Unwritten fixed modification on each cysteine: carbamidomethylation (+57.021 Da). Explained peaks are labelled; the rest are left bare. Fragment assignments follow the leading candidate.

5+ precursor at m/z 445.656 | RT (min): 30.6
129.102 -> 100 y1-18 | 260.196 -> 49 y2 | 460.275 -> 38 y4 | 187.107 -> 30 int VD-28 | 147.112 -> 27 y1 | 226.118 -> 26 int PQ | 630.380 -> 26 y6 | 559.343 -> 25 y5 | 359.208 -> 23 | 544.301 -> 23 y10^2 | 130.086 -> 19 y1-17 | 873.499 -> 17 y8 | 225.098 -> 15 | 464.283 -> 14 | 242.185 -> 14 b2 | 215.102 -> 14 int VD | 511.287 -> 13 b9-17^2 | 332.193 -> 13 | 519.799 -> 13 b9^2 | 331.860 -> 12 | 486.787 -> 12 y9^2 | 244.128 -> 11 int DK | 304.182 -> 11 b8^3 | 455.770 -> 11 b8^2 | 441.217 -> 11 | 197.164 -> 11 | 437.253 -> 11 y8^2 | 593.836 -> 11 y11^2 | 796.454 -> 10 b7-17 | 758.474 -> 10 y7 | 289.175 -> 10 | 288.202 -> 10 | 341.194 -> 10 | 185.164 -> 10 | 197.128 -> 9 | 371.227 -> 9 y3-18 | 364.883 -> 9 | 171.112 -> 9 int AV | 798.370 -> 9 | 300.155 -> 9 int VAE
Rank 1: KLKEDKAPQVDVDKAVAELK (99%)
Mods: none | Molecular formula: C98H170N26O32 | Species: Homo sapiens | Neutral mass: 2223.244 Da | Order taken from the database: K1-L2, K3-P8, A17-E18

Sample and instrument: The sample was sourced from Homo sapiens. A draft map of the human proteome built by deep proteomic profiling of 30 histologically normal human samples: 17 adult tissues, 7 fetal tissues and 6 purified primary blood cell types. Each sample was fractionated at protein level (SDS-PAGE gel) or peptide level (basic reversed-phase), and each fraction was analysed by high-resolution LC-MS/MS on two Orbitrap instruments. Experimental condition: clinical group: histologically normal; time: fetal; material: heart; extract: basic reversed-phase peptide fractionation; method: basic reversed-phase fractionation, LTQ Orbitrap Elite; fraction: 26. The protease used was trypsin. Peptide fragmentation: HCD.